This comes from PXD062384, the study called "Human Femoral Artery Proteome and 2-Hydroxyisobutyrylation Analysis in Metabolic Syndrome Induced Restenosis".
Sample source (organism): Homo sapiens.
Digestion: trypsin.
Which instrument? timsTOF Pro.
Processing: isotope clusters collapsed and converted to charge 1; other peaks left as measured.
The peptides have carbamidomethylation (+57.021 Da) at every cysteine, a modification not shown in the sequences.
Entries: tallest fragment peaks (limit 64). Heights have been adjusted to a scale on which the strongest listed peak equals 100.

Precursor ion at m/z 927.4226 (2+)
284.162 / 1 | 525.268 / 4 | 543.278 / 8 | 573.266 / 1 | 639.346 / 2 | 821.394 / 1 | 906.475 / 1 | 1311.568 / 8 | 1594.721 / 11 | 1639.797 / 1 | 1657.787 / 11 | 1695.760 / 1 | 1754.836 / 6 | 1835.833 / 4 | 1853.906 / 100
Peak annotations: y5 (573.266); y13 (1311.568); y16 +P[Oxidation]GL (1594.721); y17 +T (1695.760); b6 (543.278); b6-H2O (525.268); P[Oxidation]GL internal (284.162)
Proposed sequence: TGTP[Oxidation]GLP[Oxidation]GPP[Oxidation]GPM[Oxidation]GP[Oxidation]P[Oxidation]GDR
P(correct): 15%
Runners-up: TGTP[Oxidation]GLP[Oxidation]GPP[Oxidation]GP[Oxidation]MGP[Oxidation]P[Oxidation]GDR [10%]; TGTP[Oxidation]GLP[Oxidation]GP[Oxidation]P[Oxidation]GPMGP[Oxidation]P[Oxidation]GDR [10%]
The peaks do not settle the modification site.
Measured neutral mass: 1852.831 Da